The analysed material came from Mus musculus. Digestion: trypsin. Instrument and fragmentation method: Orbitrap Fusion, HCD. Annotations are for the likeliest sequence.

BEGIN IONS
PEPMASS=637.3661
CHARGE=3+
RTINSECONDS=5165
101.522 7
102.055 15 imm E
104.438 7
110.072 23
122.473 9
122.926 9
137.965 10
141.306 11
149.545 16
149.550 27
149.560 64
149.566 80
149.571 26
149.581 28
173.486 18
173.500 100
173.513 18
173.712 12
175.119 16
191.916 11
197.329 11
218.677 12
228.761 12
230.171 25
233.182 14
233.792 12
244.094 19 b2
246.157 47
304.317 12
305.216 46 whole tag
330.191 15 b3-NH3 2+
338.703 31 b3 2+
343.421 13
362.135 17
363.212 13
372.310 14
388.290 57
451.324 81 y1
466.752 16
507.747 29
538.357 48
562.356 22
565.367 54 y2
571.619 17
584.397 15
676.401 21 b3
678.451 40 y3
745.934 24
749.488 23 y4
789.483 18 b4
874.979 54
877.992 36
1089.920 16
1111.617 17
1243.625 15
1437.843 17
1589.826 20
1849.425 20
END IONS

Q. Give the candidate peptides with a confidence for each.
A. NEK[TMTpro]LEGDAALNK[TMTpro]
How sure: 0.99